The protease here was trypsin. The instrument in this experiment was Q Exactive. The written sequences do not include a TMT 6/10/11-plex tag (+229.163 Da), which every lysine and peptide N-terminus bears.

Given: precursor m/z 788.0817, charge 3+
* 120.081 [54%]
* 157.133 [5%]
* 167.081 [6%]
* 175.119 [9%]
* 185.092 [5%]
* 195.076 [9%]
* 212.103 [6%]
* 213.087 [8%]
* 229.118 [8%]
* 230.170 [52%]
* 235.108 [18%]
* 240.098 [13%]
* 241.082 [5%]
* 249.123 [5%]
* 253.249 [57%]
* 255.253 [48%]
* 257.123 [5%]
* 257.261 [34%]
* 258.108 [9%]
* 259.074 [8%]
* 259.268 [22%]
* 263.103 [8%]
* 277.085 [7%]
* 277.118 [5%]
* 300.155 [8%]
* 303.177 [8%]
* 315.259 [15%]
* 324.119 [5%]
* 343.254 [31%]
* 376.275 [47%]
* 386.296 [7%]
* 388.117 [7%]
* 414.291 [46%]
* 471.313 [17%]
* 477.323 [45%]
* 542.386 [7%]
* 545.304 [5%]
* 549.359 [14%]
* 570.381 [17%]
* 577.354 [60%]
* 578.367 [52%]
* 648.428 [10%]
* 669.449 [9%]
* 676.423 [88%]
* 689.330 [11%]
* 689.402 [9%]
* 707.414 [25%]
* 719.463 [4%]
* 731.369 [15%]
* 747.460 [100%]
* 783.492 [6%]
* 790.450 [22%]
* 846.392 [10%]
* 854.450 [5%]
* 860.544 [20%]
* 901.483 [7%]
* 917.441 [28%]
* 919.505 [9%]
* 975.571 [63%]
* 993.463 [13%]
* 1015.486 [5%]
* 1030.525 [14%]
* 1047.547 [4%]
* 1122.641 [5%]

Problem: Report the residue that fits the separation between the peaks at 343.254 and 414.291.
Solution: gap=71.037; residue=alanine (A); residue mass=71.037

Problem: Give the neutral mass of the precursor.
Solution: 2361.223 Da, obtained as 3 × (m/z − 1.00728).

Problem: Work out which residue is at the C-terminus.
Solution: Lysine, symbol K.

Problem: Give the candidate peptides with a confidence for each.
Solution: LAYVAIDFEQEM[+15.9949]ETTK (0.99)

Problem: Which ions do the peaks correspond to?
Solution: 376.275 (y1); 477.323 (y2); 578.367 (y3); 707.414 (y4); 854.450 (y5); 343.254 (b1); 414.291 (b2); 577.354 (b3); 676.423 (b4); 747.460 (b5); 860.544 (b6); 975.571 (b7); 1122.641 (b8); 689.402 (y4-H2O); 790.450 (y5-CH4SO); 1047.547 (y7-CH4SO); 315.259 (a1); 386.296 (a2); 549.359 (a3); 648.428 (a4); 719.463 (a5); 229.118 (internal ID); 235.108 (internal AY); 240.098 (internal EQ-H2O); 249.123 (internal FE-CO); 258.108 (internal EQ); 259.074 (internal EM[+15.9949]-H2O); 263.103 (internal DF); 277.085 (internal EM[+15.9949]); 277.118 (internal FE); 300.155 (internal AID); 120.081 (imm(F)); 230.170 (tag ion)

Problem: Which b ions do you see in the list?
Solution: b1, b2, b3, b4, b5, b6, b7 and b8.

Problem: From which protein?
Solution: Actin (KIW84_015779, A0A9D5BRJ8, Pisum sativum), residues 218 to 233.

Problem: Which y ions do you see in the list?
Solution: y1, y2, y3, y4 and y5.

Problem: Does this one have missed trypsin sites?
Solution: No missed cleavages.